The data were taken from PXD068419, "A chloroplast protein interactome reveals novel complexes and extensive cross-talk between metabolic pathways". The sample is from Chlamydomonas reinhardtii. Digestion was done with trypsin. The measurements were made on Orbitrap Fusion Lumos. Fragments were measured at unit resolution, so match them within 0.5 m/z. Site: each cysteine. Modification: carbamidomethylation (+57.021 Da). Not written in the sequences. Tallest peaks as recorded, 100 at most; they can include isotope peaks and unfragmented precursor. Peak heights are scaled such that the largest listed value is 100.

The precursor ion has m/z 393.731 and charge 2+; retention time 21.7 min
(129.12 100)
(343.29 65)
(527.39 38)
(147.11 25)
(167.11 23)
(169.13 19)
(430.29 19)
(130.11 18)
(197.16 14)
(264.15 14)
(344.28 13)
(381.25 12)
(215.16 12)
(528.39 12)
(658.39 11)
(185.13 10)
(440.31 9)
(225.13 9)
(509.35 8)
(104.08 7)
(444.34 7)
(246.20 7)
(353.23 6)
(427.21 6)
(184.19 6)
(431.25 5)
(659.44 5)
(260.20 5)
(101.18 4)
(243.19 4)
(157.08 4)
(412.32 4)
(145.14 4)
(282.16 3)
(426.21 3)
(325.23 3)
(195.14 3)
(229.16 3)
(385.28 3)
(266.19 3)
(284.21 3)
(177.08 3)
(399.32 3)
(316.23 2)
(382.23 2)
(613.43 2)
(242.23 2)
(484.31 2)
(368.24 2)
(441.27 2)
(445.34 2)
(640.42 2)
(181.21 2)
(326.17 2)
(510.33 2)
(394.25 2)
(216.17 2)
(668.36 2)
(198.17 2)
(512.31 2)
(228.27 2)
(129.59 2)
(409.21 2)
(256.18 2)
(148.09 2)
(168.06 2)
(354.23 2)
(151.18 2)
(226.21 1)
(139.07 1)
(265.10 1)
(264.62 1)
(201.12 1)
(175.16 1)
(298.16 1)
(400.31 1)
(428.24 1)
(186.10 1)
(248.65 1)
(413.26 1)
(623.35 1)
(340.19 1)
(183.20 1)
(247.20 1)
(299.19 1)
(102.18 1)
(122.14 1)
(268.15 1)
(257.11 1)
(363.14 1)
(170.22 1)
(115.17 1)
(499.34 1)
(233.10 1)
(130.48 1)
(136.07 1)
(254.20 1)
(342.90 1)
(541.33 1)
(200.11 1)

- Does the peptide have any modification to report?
  No, none to report.

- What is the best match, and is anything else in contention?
  KMPSPVK 0.99

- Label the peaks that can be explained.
  101.18 a1; 104.08 immonium M; 129.12 y1-18; 147.11 y1; 229.16 y2-17; 242.23 b2-18; 243.19 b2-17; 246.20 y2; 260.20 b2; 264.15 y5^2; 325.23 y3-18; 343.29 y3; 412.32 y4-18; 426.21 b4-18; 427.21 b4-17; 428.24 b4-17 M+1; 430.29 y4; 431.25 y4 M+1; 444.34 b4; 445.34 b4 M+1; 509.35 y5-18; 527.39 y5; 528.39 y5 M+1; 658.39 y6; 659.44 y6 M+1

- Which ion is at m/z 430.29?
  For m/z 430.29, the assignment is y4: the last 4 residues (SPVK), charge 1+.